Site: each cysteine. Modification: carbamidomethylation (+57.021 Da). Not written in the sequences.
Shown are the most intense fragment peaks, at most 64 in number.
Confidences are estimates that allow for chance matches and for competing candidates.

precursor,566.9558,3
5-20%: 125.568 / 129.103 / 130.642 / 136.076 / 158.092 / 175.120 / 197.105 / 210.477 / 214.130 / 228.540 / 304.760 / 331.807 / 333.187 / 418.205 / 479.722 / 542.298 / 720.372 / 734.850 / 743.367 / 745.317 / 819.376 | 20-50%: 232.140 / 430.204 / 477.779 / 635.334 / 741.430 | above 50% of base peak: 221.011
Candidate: GRTN[Deamidated]GEEGRPLLGEGR (0.99)
Theoretical neutral mass: 1697.8445 Da; Intensity explained: 55%; Bond coverage: 9 of 15; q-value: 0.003; Neutral mass: 1697.846 Da; Stretches of unproven order: G1-R2, G5-E6, G8-R9, P10-L12, G13-E14
Annotated peaks:
158.09 → b3++
175.12 → y1+
197.11 → b2-NH3+
214.13 → b2+
232.14 → y2+
418.21 → y4+
430.20 → b4+
477.78 → y9++
479.72 → b9++
542.30 → y10++
635.33 → y12++
734.85 → y14-NH3++
741.43 → y7+
743.37 → y14++
745.32 → b7+

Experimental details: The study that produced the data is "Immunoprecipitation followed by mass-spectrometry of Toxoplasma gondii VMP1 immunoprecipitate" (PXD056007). The sample material stems from Toxoplasma gondii RH. The sample: strain: RH TIR1; material: tachyzoites grown in human foreskin fibroblasts; genotype: VMP1 auxin-inducible degron, HA-tagged; treatment: no auxin (IAA); time: 48 h post-infection; extract: anti-HA immunoprecipitate. Protease used: trypsin. Measured on Q Exactive HF (HCD).